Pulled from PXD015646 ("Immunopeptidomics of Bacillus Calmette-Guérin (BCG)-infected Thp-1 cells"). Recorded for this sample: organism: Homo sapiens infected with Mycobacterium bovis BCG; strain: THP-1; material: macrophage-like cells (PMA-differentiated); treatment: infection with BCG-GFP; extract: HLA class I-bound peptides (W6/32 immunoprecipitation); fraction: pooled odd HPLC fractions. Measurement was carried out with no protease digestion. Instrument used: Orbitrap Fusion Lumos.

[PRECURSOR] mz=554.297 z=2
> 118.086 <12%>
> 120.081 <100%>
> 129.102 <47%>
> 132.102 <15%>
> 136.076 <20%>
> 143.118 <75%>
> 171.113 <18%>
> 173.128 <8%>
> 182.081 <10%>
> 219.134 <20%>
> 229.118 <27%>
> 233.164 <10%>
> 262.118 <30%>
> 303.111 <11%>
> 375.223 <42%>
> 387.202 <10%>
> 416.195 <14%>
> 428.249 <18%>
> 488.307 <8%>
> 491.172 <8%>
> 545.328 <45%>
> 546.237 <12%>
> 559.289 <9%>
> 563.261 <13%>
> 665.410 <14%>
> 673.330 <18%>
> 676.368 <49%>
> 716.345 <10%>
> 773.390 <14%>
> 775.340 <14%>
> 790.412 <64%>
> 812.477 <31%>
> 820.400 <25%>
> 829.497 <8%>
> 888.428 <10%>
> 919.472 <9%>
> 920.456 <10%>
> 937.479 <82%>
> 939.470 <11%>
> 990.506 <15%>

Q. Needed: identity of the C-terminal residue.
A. V, valine.

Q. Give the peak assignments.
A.
118.086 y1
375.223 y3
488.307 y4
545.328 y5
676.368 y6
790.412 y7
937.479 y8
171.113 b2
563.261 b5
990.506 b9
229.118 y2-H2O
773.390 y7-NH3
919.472 y8-H2O
920.456 y8-NH3
546.237 b5-NH3
716.345 b7-NH3
143.118 a2
262.118 internal-FN
303.111 internal-NMG
416.195 internal-NMGL
428.249 internal-GLKE
120.081 imm. F

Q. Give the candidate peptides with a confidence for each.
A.
* GLFNMGLKEV (0.99)

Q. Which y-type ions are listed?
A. y1, y3, y4, y5, y6, y7 and y8.